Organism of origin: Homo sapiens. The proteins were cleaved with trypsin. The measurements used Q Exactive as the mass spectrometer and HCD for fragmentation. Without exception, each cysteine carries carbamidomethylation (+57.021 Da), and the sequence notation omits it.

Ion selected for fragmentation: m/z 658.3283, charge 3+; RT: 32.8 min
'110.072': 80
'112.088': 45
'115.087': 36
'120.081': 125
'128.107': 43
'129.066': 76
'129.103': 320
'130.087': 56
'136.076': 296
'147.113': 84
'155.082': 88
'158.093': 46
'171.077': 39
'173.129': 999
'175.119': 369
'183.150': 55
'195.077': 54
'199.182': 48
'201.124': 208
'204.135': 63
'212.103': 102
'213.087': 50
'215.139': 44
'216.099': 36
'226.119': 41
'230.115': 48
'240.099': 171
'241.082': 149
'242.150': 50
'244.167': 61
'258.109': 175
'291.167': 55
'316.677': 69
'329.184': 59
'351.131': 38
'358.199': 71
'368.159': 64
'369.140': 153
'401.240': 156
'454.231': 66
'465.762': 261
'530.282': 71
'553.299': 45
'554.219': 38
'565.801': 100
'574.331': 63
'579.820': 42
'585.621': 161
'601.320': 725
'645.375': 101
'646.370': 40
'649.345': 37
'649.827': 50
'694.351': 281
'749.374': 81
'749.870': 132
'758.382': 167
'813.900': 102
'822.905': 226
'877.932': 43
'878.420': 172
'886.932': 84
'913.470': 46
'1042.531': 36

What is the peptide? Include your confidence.
SLQEQADAAEERAGTLQR (confidence 0.99)

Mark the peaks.
112.088 = immonium R-NH3; 129.066 = int AG; 158.093 = y1-NH3+; 173.129 = a2+; 175.119 = y1+; 201.124 = b2+; 212.103 = int AGT-H2O; 215.139 = int TL; 230.115 = int AGT; 240.099 = int QE-H2O; 242.150 = int LQ; 258.109 = int QE; 329.184 = b3+; 401.240 = y7++; 465.762 = y8++; 530.282 = y9++; 565.801 = y10++; 574.331 = y5+; 601.320 = y11++; 645.375 = y6+; 649.827 = y12-H2O++; 694.351 = y13++; 749.374 = y14-H2O++; 749.870 = y14-NH3++; 758.382 = y14++; 813.900 = y15-H2O++; 822.905 = y15++; 877.932 = y16-H2O++; 878.420 = y16-NH3++; 886.932 = y16++; 1042.531 = y9-NH3+

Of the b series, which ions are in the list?
b2 and b3.

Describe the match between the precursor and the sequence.
Theory gives m/z 658.3276; the error is then +1.1 ppm.

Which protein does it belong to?
Isoform 5 of Tropomyosin alpha-1 chain (TPM1, P09493-5), residues 16 to 33.